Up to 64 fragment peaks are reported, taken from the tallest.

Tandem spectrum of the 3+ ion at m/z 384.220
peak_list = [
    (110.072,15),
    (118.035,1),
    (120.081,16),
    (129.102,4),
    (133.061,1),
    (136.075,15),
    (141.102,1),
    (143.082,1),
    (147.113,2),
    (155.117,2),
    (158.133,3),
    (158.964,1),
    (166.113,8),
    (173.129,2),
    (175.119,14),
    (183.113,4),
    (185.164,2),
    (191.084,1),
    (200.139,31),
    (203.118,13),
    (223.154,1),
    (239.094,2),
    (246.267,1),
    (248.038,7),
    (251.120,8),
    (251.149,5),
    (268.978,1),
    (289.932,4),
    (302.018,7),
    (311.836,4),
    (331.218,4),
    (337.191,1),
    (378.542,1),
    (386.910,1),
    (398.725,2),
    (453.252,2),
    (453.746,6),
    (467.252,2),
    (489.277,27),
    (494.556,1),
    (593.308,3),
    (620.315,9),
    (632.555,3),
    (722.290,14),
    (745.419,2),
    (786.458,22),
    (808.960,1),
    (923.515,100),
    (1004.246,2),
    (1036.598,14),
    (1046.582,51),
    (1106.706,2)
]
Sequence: NIHLNLDRR - 0.98
Mods: none
Molecular formula: C48H83N19O14
Bond coverage: 6 of 8
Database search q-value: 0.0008
Source protein: RNA-binding protein 8A (RBM8A, Q9Y5S9)
Protein positions: 101-109
Organism: Homo sapiens
Order taken from the database: N5-D7
Peak labels: y1 (175.119), y2 (331.218), y2²⁺ (166.113), y5²⁺ (337.191), y6 (786.458), y7 (923.515), y8 (1036.598), y7-H2O²⁺ (453.252), y7-NH3²⁺ (453.746), a2 (200.139), parent-NH3³⁺ (378.542), int IH-CO (223.154), int IH (251.149), imm. H (110.072)

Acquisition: Sample organism: Homo sapiens. Experimental condition: strain: HEK293; material: nuclear extract; extract: biotinylated RNA oligonucleotide pull-down. Peptides were generated by digestion with trypsin. Note that the instrument was Q Exactive. Peaks come from MaxQuant's processed lists, in which most multiply charged fragments are given as 1+.